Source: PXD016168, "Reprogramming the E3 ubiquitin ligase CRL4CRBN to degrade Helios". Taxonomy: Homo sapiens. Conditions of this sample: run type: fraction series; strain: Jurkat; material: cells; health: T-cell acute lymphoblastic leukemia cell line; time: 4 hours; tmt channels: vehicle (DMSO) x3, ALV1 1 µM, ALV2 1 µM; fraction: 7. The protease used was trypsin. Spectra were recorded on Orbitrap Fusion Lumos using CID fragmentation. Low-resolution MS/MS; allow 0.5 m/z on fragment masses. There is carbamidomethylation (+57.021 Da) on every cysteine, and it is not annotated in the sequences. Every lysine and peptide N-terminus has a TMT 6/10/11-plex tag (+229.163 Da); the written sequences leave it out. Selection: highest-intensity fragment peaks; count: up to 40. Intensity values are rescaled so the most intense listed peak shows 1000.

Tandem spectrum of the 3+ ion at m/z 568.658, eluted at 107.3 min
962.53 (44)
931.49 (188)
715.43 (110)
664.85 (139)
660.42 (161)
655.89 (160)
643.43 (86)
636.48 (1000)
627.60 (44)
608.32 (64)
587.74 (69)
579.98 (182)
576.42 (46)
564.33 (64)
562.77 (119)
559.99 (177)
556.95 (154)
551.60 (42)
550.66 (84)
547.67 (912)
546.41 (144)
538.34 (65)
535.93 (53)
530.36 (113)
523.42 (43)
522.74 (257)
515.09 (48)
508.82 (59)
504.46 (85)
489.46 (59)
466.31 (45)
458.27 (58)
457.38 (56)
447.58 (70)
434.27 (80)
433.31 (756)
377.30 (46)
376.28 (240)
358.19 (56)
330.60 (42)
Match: DVDGVTDINLGK
Estimated probability: 0.99
Next best: none found
Mods: only the fixed ones
Formula: C68[13C]8H128N16[15N]2O25
Share of listed intensity explained: 63%
Backbone bonds with an ion: 6 of 11
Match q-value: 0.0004
From protein: Monofunctional C1-tetrahydrofolate synthase, mitochondrial (MTHFD1L, Q6UB35)
Observed mass: 1702.952 Da
Residues whose order the peaks leave open: D1-V5, T6-D7
Peak identities:
962.53 (44) ?
931.49 (188) b7
715.43 (110) b5
664.85 (139) b11^2+
660.42 (161) y4
655.89 (160) b11-H2O^2+
643.43 (86) y4-NH3
636.48 (1000) b10^2+
627.60 (44) ?
608.32 (64) ?
587.74 (69) ?
579.98 (182) b9^2+
576.42 (46) ?
564.33 (64) y9-H2O^2+
562.77 (119) parent-H2O^3+
559.99 (177) ?
556.95 (154) ?
551.60 (42) ?
550.66 (84) ?
547.67 (912) ?
546.41 (144) y3
538.34 (65) ?
535.93 (53) y8-H2O^2+
530.36 (113) ?
523.42 (43) ?
522.74 (257) b8^2+
515.09 (48) ?
508.82 (59) ?
504.46 (85) ?
489.46 (59) ?
466.31 (45) b7^2+
458.27 (58) ?
457.38 (56) b7-H2O^2+
447.58 (70) ?
434.27 (80) y2 iso1
433.31 (756) y2
377.30 (46) y1 iso1
376.28 (240) y1
358.19 (56) ?
330.60 (42) ?